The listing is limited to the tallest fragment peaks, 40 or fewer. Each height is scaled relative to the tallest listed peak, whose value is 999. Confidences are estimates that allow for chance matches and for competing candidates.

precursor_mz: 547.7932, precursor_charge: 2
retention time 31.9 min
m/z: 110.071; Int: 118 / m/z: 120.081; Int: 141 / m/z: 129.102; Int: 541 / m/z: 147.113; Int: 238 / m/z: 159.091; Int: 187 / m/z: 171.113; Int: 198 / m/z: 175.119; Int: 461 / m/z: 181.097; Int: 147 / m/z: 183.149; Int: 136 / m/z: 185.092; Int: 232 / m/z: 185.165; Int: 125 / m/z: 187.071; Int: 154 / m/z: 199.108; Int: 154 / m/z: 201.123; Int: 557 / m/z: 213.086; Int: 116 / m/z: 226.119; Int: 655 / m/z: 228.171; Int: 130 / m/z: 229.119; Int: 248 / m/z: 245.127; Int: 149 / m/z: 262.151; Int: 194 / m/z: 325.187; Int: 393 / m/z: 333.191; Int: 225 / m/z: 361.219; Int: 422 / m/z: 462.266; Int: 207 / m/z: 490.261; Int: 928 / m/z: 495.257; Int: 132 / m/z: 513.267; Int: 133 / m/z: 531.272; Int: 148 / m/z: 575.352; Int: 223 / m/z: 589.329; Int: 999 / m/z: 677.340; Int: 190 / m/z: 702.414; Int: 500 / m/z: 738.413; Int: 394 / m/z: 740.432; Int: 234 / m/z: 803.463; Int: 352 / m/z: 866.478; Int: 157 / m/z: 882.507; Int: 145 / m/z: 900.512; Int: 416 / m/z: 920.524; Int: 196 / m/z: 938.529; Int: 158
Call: DLQYITVSR, 0.99
Monoisotopic mass: 1093.5768 Da; Precursor mass error: -4.5 ppm; Matched intensity: 26%; Cleavages seen: 7 of 8; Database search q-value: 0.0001; Source protein: Afadin (AFDN, A0A3Q1M9W3)
Identified fragments:
m/z 175.119: y1
m/z 201.123: a2
m/z 229.119: b2
m/z 245.127: y2-NH3
m/z 262.151: y2
m/z 361.219: y3
m/z 462.266: y4
m/z 575.352: y5
m/z 738.413: y6
m/z 866.478: y7

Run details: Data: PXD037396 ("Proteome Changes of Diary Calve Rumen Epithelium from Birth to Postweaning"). The sample was prepared from Bos taurus. Recorded for this sample: strain: Holstein; material: rumen epithelium. Proteolytic enzyme: trypsin. Spectra were acquired by HCD fragmentation; the instrument was Q Exactive HF.